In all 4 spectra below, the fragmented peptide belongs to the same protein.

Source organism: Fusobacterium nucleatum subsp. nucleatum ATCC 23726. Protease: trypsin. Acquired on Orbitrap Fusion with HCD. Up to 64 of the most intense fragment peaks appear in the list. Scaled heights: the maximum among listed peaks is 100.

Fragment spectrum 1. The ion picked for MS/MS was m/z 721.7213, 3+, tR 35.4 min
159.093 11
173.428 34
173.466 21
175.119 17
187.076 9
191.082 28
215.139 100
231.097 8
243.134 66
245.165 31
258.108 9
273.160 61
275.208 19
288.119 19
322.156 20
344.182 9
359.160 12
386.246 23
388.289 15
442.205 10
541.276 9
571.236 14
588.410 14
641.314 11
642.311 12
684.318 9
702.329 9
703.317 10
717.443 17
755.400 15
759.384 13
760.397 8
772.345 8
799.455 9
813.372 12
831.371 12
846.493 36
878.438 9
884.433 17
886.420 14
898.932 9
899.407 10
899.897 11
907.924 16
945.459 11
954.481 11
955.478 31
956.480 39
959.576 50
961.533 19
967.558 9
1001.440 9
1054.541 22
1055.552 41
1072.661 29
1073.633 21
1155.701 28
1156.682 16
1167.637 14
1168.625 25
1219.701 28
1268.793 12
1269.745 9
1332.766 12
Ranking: {"LETGEATEIM[Oxidation]ILEESILKK": "firm, 99%"}
Matched peaks: 275.208 y2 | 388.289 y3 | 588.410 y5 | 717.443 y6 | 846.493 y7 | 959.576 y8 | 1072.661 y9 | 1219.701 y10 | 1332.766 y11 | 243.134 b2 | 344.182 b3 | 702.329 b7 | 831.371 b8 | 1155.701 y10-CH4SO | 684.318 b7-H2O | 813.372 b8-H2O | 215.139 a2 | 258.108 GEA internal | 288.119 ETG internal

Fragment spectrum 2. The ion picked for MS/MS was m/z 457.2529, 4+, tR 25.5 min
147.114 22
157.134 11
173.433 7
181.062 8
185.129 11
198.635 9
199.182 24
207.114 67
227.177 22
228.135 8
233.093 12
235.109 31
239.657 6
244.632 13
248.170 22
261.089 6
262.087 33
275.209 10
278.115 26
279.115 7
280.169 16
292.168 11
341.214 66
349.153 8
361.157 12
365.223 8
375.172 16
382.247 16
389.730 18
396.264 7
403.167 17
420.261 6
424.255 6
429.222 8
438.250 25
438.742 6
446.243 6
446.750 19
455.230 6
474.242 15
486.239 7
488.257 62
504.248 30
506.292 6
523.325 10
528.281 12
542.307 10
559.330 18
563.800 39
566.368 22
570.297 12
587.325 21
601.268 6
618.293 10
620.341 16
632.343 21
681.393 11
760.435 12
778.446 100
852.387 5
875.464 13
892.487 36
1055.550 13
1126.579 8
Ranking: {"LLNM[Oxidation]VLAYNPDKYKK": "firm, 99%"}
Matched peaks: 147.114 y1 | 275.209 y2 | 566.368 y4 | 681.393 y5 | 778.446 y6 | 389.730 y6++ | 892.487 y7 | 446.750 y7++ | 1055.550 y8 | 528.281 y8++ | 1126.579 y9 | 563.800 y9++ | 620.341 y10++ | 227.177 b2 | 341.214 b3 | 488.257 b4 | 587.325 b5 | 420.261 y3-H2O | 760.435 y6-H2O | 875.464 y7-NH3 | 424.255 b4-CH4SO | 523.325 b5-CH4SO | 570.297 b5-NH3 | 199.182 a2 | 559.330 a5 | 157.134 LA-CO internal | 185.129 LA internal | 207.114 AY-CO internal | 228.135 LN internal | 235.109 AY internal | 262.087 NM[Oxidation] internal | 278.115 YN internal | 292.168 KY internal | 349.153 AYN internal | 361.157 NM[Oxidation]V internal | 375.172 LNM[Oxidation] internal | 455.230 NPDK internal | 474.242 LNM[Oxidation]V internal | 504.248 PDKY internal | 632.343 PDKYK internal

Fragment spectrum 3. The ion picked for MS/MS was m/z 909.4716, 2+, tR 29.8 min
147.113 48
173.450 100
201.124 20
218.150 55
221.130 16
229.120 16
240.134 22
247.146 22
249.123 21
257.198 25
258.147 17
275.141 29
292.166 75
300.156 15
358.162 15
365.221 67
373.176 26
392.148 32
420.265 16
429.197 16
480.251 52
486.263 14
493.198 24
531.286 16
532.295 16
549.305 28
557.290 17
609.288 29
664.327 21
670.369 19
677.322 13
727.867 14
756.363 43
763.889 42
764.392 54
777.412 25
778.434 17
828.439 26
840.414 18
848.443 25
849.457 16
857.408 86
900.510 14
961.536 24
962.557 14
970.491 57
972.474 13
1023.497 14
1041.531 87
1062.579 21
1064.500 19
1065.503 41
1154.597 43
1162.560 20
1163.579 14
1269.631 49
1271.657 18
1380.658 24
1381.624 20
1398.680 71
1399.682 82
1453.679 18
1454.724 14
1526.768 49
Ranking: {"YKKEDLALTFEDFAK": "firm, 99%"}
Matched peaks: 147.113 y1 | 218.150 y2 | 365.221 y3 | 480.251 y4 | 609.288 y5 | 756.363 y6 | 857.408 y7 | 970.491 y8 | 1041.531 y9 | 1154.597 y10 | 1269.631 y11 | 1398.680 y12 | 1526.768 y13 | 763.889 y13++ | 292.166 b2 | 420.265 b3 | 549.305 b4 | 664.327 b5 | 777.412 b6 | 848.443 b7 | 961.536 b8 | 1062.579 b9 | 201.124 y2-NH3 | 1023.497 y9-H2O | 1380.658 y12-H2O | 275.141 b2-NH3 | 531.286 b4-H2O | 221.130 TF-CO internal | 229.120 DL internal | 240.134 KE-H2O internal | 249.123 TF internal | 257.198 KK internal | 258.147 KE internal | 300.156 DLA internal | 358.162 EDL internal | 392.148 FED internal | 429.197 EDLA internal | 764.392 y13++ iso1 | 1399.682 y12 iso1

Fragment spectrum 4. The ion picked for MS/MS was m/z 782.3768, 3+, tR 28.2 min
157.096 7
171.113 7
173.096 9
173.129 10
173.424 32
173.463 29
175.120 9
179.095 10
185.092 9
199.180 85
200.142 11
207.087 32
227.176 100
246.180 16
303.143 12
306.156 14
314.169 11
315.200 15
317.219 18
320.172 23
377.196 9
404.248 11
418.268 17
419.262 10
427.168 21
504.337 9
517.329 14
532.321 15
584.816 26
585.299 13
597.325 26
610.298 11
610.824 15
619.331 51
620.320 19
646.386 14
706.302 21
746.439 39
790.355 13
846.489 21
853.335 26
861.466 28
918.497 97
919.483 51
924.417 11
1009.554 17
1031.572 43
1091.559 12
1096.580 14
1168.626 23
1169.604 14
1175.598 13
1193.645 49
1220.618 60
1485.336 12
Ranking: {"LGC[Carbamidomethyl]DM[Oxidation]LM[Oxidation]VAEPSYSLELKEK": "firm, 99%"}
Matched peaks: 404.248 y3 | 517.329 y4 | 646.386 y5 | 846.489 y7 | 1009.554 y8 | 1096.580 y9 | 1193.645 y10 | 597.325 y10++ | 171.113 b2 | 706.302 b6 | 853.335 b7 | 303.143 a3

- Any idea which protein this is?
  ABC transporter, solute-binding protein (HMPREF0397_0121, D5RA86).

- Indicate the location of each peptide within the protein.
  LGCDMLMVAEPSYSLELKEK (93-112), LLNMVLAYNPDKYKK (141-155), YKKEDLALTFEDFAK (153-167), LETGEATEIMILEESILKK (222-240).

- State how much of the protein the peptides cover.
  The peptides include 66 of the 352 residues of the protein (19%).